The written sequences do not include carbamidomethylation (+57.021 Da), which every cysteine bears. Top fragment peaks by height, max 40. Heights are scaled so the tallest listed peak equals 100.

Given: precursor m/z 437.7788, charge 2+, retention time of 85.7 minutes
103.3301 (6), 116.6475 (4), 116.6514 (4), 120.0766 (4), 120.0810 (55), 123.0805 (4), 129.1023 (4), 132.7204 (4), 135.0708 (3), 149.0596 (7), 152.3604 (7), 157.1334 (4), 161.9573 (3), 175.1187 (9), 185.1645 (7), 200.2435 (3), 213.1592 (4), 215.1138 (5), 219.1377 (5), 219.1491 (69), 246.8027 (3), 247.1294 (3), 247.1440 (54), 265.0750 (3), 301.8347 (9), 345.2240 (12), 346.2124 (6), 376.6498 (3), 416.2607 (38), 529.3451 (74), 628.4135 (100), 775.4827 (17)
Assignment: VFVLAIGR (prob. 0.99)
PTMs: none
Elemental formula: C42H71N11O9
Monoisotopic mass: 873.5436 Da
Explained intensity: 85%
Protein: Hemicentin-1 (HMCN1, A0A2B4RG24)
Location: 1115-1122
Measured neutral mass: 873.543 Da
Order not fixed by the main ion series: I6-G7
What each peak is: 175.1187 y(1) +R | 345.2240 y(3) +IG | 416.2607 y(4) +A | 529.3451 y(5) +L | 628.4135 y(6) +V | 775.4827 y(7) +F | 247.1440 b(2) +VF | 346.2124 b(3) +V | 215.1138 y(2)-NH3 | 219.1491 a(2) | 185.1645 internal-VL-CO | 213.1592 internal-VL | 120.0810 imm(F)

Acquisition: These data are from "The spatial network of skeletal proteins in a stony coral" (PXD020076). Species of origin: Stylophora pistillata. Recorded for this sample: material: skeleton (cleaned skeletal powder); treatment: BS3 cross-linking; extract: EDTA-soluble skeletal organic matrix. Proteolytic enzyme: trypsin. Data acquired on Q Exactive HF.